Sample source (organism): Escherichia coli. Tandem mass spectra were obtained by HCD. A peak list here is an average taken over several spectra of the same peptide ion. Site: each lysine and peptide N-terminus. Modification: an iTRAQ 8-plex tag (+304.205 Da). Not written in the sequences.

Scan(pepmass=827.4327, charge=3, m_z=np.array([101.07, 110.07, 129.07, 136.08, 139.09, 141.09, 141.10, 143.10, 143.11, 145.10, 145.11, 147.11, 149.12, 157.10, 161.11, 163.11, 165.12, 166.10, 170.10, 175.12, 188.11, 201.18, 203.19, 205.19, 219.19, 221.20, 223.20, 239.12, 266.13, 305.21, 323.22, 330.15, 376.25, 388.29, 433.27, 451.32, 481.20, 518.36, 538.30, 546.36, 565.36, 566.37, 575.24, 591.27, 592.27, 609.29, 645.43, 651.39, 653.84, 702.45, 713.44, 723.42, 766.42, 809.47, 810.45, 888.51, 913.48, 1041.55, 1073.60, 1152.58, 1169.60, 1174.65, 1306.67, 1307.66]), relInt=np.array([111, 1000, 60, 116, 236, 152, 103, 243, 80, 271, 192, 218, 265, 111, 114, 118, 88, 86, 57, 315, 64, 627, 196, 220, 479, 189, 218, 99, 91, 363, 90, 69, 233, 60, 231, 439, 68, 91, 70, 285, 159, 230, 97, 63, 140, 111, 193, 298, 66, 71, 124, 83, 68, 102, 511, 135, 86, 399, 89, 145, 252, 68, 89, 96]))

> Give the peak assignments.
101.07: immonium Q
110.07: immonium H
136.08: immonium Y
175.12: y1+
305.21: intact tag
376.25: b1+
433.27: b2+
518.36: a3+
538.30: y4+
546.36: b3+
645.43: b4+
651.39: y5+
653.84: y11++
702.45: b5+
766.42: y6+
888.51: b7+
913.48: y7+
1041.55: y9+
1073.60: b9+
1152.58: y10-NH3+
1169.60: y10+
1174.65: b10+
1306.67: y11+
1307.66: y11+ M+1

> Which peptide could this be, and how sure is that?
AGIVGADGQTHQGAFDLSYLR
Estimated probability: 99%

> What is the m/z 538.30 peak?
m/z: 538.30 | Ion: y4+ | Description: the last 4 residues (SYLR), charge 1+

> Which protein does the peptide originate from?
1-deoxy-D-xylulose-5-phosphate synthase (dxs, P77488), residues 421 to 441.